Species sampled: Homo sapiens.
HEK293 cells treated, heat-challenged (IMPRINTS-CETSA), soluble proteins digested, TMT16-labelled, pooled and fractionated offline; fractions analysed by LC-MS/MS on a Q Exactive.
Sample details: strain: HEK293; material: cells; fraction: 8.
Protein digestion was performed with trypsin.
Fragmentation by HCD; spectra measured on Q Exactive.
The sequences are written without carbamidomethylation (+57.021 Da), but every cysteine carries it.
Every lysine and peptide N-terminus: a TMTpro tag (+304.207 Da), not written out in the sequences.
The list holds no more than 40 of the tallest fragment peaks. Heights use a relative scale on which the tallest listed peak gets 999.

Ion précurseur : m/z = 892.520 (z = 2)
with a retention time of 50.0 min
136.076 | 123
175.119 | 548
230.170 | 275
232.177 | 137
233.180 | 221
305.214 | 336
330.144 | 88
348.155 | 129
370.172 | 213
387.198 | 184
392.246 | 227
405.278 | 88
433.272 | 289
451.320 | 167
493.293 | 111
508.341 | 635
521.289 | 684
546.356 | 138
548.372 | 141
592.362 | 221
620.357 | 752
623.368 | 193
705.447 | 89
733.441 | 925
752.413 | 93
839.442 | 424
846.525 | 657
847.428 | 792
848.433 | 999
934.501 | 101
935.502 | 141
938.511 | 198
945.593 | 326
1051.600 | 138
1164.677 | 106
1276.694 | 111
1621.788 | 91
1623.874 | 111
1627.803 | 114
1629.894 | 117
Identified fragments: 451.32 is y1 +K, 508.34 is y2 +G, 623.37 is y3 +D, 752.41 is y4 +E, 839.44 is y5 +S, 938.51 is y6 +V, 1051.60 is y7 +L, 1164.68 is y8 +L, 392.25 is b1 +S, 521.29 is b2 +E, 620.36 is b3 +V, 733.44 is b4 +L, 846.53 is b5 +L, 945.59 is b6 +V, 1276.69 is b9 +SED, 493.29 is a2, 592.36 is a3, 705.45 is a4, 305.21 is cleaved tag
Candidate: SEVLLVSEDGK (0.99)
Theoretical neutral mass: 1783.0224 Da
Share of listed intensity explained: 56%
Cleavages seen: 10 of 10
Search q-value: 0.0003
Source protein: N-acetyl-D-glucosamine kinase (NAGK, Q9UJ70)
Neutral mass: 1783.025 Da
Residues the ladder does not order: none